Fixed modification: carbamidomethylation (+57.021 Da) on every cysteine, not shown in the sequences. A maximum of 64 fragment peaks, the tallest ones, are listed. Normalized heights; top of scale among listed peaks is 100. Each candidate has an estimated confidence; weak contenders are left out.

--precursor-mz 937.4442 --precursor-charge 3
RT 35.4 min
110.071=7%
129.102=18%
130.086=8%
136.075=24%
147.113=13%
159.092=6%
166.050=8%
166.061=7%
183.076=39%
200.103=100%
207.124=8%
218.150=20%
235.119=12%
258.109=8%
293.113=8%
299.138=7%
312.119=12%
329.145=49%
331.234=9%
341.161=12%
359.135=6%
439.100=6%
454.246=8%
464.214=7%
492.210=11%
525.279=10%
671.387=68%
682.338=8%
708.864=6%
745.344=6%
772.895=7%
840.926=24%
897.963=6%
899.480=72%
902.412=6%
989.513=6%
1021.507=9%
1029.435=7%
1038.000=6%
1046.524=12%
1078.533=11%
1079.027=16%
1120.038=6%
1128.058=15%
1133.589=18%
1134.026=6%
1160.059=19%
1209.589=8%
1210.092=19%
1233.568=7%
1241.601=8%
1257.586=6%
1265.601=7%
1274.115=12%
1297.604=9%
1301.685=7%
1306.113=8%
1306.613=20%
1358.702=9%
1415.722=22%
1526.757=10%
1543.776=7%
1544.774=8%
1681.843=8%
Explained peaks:
110.07: immonium H
129.10: y1-H2O
130.09: y1-NH3
136.08: immonium Y
147.11: y1
159.09: immonium W
183.08: b2-NH3
200.10: b2
207.12: internal PH-CO
218.15: y2
235.12: internal PH
258.11: internal QE
293.11: internal EY
312.12: b3-NH3
329.15: b3
331.23: y3
341.16: internal PGW
454.25: internal PGWL
464.21: a4
492.21: b4
525.28: internal PGWLA
671.39: y6
682.34: internal PMPGWL
840.93: y16(2+)
899.48: y8
989.51: y19-CH4SO(2+)
1021.51: y19(2+)
1046.52: y20-CH4SO(2+)
1078.53: y20(2+)
1079.03: y20(2+) M+1
1128.06: y21-CH4SO(2+)
1133.59: y10
1160.06: y21(2+)
1209.59: y22-CH4SO(2+)
1210.09: y22-CH4SO(2+) M+1
1241.60: y22(2+)
1274.12: y23-CH4SO(2+)
1297.60: y23-NH3(2+)
1301.69: y12
1306.11: y23(2+)
1306.61: y23(2+) M+1
1358.70: y13
1415.72: y14
1526.76: y15-NH3
1543.78: y15
1544.77: y15 M+1
Top candidate: AQEYYNTM[+15.9949]LHQGGPAPHPMPGWLAK
Confidence: 99%
Mods: oxidation on M8; Formula: C127H184N34O35S2; Monoisotopic mass: 2809.3105 Da; Precursor error: +0.1 ppm; Precursor neutral mass: 2809.311 Da

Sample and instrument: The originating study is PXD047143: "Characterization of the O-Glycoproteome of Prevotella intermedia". organism=Prevotella intermedia ATCC 25611 = DSM 20706. Conditions of this sample: strain: ATCC 25611. Enzymatic digestion was performed using trypsin. MS instrument: Orbitrap Fusion Lumos.